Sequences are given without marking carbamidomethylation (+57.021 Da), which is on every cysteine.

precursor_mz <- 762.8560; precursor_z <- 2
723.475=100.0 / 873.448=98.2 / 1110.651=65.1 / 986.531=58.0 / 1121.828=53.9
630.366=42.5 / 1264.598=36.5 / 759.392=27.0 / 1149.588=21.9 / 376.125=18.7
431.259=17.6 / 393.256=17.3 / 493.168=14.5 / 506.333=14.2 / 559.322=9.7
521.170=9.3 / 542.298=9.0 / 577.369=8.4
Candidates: {"EMDYLNEAQNGIK": "99%"}
Elemental formula: C64H101N17O24S | Theoretical neutral mass: 1523.6926 Da | Intensity explained: 56% | Backbone bonds with an ion: 8 of 12 | Order not shown by the fragments: E1-M2, N10-K13
Annotated peaks:
| m/z | ion |
|---|---|
| 873.448 | y8 |
| 986.531 | y9 |
| 630.366 | y6 |
| 1264.598 | y11 |
| 759.392 | y7 |
| 1149.588 | y10 |
| 376.125 | b3 |
| 431.259 | y4 |
| 559.322 | y5 |
| 521.170 | b4-H2O |
| 542.298 | y5-NH3 |

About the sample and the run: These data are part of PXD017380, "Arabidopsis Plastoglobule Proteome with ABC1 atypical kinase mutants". Sample organism: Arabidopsis thaliana. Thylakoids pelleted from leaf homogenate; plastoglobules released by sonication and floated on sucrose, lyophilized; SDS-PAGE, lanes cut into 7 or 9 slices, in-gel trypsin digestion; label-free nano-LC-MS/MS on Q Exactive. Recorded for this sample: strain: Col-0; time: 2.5 weeks growth; medium: soil, 16 hour photoperiod. Protease for the digest: trypsin. The experiment used Q Exactive as its mass spectrometer.